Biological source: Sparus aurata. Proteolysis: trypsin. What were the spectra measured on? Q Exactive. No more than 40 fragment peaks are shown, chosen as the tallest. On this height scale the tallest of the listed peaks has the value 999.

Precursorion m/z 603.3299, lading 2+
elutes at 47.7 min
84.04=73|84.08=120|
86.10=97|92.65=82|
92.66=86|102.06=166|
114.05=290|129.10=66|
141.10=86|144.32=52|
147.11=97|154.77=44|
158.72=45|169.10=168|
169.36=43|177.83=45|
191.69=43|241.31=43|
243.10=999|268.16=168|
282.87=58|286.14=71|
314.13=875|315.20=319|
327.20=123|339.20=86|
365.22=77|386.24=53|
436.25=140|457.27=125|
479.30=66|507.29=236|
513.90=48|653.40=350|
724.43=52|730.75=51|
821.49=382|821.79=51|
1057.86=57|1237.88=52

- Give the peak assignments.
  y1 at 147.11; y3 at 315.20; y4 at 386.24; y5 at 457.27; b1 at 114.05; b2 at 243.10; y1-H2O at 129.10; internal VAP at 268.16; internal VAPA at 339.20; immonium E-H2O at 84.04; immonium K-NH3 at 84.08; immonium E at 102.06

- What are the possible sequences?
  [Acetyl]-AEVAPAPAAAPAK (fairly high, 90%); or [Acetyl]-AEAVPAPAAAPAK (very low, 10%)
Two adjacent residues could be the other way round.